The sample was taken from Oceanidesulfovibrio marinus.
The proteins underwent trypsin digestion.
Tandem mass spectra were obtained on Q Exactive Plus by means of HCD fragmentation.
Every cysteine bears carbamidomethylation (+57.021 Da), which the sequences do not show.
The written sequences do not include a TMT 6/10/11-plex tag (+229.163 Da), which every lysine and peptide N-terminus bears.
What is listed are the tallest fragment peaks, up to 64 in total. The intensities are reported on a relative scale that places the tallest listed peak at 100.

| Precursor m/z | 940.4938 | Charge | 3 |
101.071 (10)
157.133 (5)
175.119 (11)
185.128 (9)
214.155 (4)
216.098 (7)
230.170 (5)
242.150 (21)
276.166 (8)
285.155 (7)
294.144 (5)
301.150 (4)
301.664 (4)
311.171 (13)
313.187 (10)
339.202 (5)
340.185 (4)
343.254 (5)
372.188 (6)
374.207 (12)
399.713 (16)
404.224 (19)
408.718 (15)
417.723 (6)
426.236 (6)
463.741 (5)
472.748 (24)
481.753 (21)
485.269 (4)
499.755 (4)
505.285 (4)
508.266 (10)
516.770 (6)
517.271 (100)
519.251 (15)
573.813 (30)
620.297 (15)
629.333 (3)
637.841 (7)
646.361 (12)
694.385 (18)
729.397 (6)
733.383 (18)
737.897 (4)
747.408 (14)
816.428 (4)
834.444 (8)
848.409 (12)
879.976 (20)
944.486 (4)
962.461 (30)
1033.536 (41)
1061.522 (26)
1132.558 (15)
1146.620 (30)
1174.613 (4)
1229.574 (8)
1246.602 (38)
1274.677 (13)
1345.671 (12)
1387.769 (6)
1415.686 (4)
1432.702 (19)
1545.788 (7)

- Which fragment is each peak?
  1033.54	b8
1246.60	y11
962.46	y8
1146.62	b9
1061.52	y9
242.15	internal-LQ
404.22	y3
1432.70	y13
733.38	y6
519.25	y4
1132.56	y10
620.30	y5
747.41	b5
1274.68	b10
848.41	y7
646.36	b4
1345.67	y12
175.12	y1
313.19	internal-QAL
101.07	imm. Q
185.13	internal-AL
276.17	y2
1229.57	y11-NH3
834.44	b6
216.10	internal-SQ
1545.79	y14
285.16	internal-VNA
372.19	internal-SVNA
1387.77	b11
729.40	b5-H2O
343.25	b1
157.13	internal-AL-CO
230.17	intact tag
1415.69	y13-NH3
301.15	internal-SVN
214.16	internal-LQ-CO
944.49	b7-H2O
816.43	b6-H2O

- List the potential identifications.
  ISSETSQALQLSVNAVNDLTDQTR - secure

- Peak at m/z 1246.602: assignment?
  The identity of the m/z 1246.602 peak is y11: the last 11 residues (NAVNDLTDQTR), charge 1+.

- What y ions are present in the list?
  y1, y2, y3, y4, y5, y6, y7, y8, y9, y10, y11, y12, y13 and y14.

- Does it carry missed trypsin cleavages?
  Zero missed sites.